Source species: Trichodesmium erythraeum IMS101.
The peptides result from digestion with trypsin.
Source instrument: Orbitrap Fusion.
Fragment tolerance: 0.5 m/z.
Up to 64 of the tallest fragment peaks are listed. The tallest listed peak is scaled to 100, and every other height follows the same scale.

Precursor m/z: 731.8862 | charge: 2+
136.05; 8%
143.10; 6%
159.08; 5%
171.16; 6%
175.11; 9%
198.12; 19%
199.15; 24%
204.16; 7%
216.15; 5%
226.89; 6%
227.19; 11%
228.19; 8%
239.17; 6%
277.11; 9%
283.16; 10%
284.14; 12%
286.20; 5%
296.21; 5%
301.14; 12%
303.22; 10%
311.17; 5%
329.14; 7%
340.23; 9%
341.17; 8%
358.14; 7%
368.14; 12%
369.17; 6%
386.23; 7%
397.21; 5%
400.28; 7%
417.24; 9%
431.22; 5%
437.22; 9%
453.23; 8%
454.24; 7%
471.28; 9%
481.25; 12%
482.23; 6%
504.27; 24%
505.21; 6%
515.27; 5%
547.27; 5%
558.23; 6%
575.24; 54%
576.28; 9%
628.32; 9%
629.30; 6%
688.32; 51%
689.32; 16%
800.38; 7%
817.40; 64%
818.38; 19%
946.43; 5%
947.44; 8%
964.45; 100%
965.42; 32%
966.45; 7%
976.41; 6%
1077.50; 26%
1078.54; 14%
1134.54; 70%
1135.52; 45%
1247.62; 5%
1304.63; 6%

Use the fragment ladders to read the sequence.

Precursor m/z = 731.8862, charge = 2+, neutral mass = 1461.758 Da.

y-ion ladder, read starting at the C-terminus, from H2O plus a proton (19.018):
y1 175.11: +156.09 = R
y2 303.22: +128.11 = K/Q
y3 417.24: +114.02 = N
y4 504.27: +87.03 = S
y5 575.24: +70.97 = A
y6 688.32: +113.08 = L/I
y7 817.40: +129.08 = E
y8 964.45: +147.05 = F
y9 1077.50: +113.05 = L/I
y10 1134.54: +57.04 = G
y11 1247.62: +113.08 = L/I
y12 1304.63: +57.01 = G
How far from the last y ion to MH+? 158.14 = a gap that fits A + S, or G + T (order open)

Starting from a proton (1.007), the b series reads from the N-terminus:
b2 159.08: +158.07 = a gap that fits A + S, or G + T (order open)
b3 216.15: +57.07 = G
b4 329.14: +112.99 = L/I
b5 386.23: +57.09 = G

Sequence with mass gaps: {158.07}GLGLFELASN(K/Q)R. Read L as L or I.

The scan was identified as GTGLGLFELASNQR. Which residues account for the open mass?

158.07 Da is GT, whose residues add up to 158.069.
Total: 1461.758 Da calculated, 1461.758 Da from the precursor.

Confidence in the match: almost certain, 99%
Fragment ions: {"y1": 175.11, "y2": 303.22, "y3": 417.24, "y4": 504.27, "y5": 575.24, "y6": 688.32, "y7": 817.40, "y8": 964.45, "y9": 1077.50, "y10": 1134.54, "y11": 1247.62, "y12": 1304.63, "b2": 159.08, "b3": 216.15, "b4": 329.14, "b5": 386.23, "y2-NH3": 286.20, "y5-NH3": 558.23, "y7-NH3": 800.38, "y8-H2O": 946.43, "y8-NH3": 947.44, "b3-H2O": 198.12, "b4-H2O": 311.17, "b5-H2O": 368.14, "b6-H2O": 481.25, "b7-H2O": 628.32, "a4": 301.14, "a5": 358.14, "a6": 471.28, "y4 isotope": 505.21, "y5 isotope": 576.28, "y6 isotope": 689.32, "y7 isotope": 818.38, "y8 isotope": 965.42, "y9 isotope": 1078.54, "y10 isotope": 1135.52}